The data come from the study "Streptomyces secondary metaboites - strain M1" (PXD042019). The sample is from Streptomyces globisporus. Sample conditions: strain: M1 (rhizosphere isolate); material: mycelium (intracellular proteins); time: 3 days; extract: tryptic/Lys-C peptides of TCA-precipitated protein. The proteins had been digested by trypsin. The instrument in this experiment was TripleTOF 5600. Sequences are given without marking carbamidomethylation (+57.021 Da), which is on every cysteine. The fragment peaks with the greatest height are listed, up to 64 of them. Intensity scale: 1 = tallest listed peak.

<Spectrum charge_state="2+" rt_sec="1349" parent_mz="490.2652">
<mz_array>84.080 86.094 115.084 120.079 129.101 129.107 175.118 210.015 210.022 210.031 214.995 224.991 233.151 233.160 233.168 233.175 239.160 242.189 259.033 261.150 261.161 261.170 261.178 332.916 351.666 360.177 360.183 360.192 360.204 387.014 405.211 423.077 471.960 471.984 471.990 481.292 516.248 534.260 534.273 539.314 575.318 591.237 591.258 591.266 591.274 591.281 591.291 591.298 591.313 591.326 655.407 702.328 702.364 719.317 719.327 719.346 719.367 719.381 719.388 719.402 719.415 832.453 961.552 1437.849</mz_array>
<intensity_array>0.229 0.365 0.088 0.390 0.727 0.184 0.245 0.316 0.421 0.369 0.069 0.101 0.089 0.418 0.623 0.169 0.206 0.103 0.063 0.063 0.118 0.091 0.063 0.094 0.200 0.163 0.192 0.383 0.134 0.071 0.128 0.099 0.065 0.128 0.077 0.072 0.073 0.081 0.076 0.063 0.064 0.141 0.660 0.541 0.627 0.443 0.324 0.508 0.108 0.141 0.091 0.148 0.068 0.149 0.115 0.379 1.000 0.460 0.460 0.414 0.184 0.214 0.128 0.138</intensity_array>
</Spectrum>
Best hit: FIKGETER (99%)
Modified residues: none | Molecular formula: C43H70N12O14 | Calculated mass: 978.5134 Da | Precursor mass error: +2.4 ppm | Matched intensity: 31% | Observed mass: 978.516 Da | Order not fixed by the main ion series: T6-E7
Labelled peaks: 84.080 (imm. K-NH3) | 86.094 (imm. L/I) | 120.079 (imm. F) | 175.118 (y_1) | 233.168 (a_2) | 261.161 (b_2) | 360.192 (y_6(2+)) | 405.211 (y_3) | 516.248 (y_4-H2O) | 534.260 (y_4) | 575.318 (b_5) | 591.274 (y_5) | 702.328 (y_6-NH3) | 719.367 (y_6) | 832.453 (y_7)